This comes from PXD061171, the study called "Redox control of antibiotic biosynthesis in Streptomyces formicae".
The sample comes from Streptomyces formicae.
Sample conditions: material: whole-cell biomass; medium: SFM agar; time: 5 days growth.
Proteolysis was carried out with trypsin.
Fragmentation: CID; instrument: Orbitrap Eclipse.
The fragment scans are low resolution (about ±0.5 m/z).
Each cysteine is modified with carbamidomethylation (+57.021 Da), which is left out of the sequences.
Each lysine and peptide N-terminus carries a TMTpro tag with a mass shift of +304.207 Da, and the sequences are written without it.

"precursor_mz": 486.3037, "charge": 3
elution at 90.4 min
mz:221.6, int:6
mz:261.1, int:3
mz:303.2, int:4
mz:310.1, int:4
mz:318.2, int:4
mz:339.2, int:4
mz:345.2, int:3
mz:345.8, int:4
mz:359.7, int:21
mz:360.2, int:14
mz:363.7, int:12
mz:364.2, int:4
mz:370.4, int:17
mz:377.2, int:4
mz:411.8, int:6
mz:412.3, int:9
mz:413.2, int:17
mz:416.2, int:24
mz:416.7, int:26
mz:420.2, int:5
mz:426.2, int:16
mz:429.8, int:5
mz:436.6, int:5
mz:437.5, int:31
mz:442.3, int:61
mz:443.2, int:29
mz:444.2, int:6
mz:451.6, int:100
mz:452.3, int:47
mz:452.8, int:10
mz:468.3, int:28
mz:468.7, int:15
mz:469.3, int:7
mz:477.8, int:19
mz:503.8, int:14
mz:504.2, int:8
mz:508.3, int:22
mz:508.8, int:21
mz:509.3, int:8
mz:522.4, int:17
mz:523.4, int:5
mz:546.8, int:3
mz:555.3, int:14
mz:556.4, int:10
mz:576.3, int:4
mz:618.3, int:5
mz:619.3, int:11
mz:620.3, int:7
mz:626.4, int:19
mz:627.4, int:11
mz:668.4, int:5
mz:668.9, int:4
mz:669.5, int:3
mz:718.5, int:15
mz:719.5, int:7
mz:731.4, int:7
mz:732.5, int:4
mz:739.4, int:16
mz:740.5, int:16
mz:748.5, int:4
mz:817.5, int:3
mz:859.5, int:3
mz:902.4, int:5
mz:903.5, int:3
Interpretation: QWVLALPAVR [near certain, 99%]
Modified residues: only the fixed ones | Molecular formula: C63[13C]7H114N16[15N]2O15 | Precursor error: +0.4 ppm | Explained intensity: 35% | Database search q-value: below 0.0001 | Source protein: FAD-binding domain-containing protein (KY5_0682c, A0A291Q1T5) | Location: 132-141
Ions assigned: 345.2 (y3), 442.3 (y4), 555.3 (y5), 626.4 (y6), 739.4 (y7), 370.4 (y7++), 619.3 (b2), 718.5 (b3), 902.4 (b5), 451.6 (b5++), 508.3 (b6++), 719.5 (b3 13C), 903.5 (b5 13C)